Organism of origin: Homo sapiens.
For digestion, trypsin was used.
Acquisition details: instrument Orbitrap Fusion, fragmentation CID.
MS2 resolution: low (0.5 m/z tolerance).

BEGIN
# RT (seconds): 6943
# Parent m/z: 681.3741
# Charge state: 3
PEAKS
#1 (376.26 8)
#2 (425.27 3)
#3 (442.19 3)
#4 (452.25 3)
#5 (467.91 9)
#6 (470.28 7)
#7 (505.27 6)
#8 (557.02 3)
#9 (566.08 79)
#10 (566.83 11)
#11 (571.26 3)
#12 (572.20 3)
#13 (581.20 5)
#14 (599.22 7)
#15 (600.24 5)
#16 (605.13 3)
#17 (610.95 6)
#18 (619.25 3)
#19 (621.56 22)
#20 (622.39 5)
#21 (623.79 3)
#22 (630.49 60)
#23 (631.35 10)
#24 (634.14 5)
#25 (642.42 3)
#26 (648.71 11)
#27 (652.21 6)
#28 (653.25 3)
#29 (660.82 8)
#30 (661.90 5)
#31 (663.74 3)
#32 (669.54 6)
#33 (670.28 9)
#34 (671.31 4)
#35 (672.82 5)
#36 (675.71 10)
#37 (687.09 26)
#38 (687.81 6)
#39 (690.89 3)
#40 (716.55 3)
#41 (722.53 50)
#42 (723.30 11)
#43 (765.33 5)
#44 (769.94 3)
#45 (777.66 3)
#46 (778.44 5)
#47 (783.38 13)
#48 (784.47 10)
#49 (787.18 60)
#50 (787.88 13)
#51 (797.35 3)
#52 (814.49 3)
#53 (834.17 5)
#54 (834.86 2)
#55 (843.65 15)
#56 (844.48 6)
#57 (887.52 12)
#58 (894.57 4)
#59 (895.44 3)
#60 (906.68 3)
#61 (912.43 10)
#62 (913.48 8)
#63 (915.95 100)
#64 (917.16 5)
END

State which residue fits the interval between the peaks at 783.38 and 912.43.
The observed gap, 129.05, agrees with the residue mass of glutamate (E), 129.04.

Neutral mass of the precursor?
2041.100 Da [(m/z − 1.00728) × 3].

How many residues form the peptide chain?
It contains 16 residues.

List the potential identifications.
VLGSLEALEPVHYEEK(tmt)
Reliability: 0.99

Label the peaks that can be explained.
915.95 -> y14²⁺ | 566.08 -> y7²⁺ | 787.18 -> y11²⁺ | 630.49 -> y8²⁺ | 722.53 -> y10²⁺ | 687.09 -> y9²⁺ | 843.65 -> y12²⁺ | 783.38 -> b8 | 912.43 -> b9 | 670.28 -> b7 | 467.91 -> y5²⁺ | 376.26 -> y1 | 599.22 -> b6 | 470.28 -> b5 | 671.31 -> b7 iso1 | 797.35 -> y4

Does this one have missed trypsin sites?
None.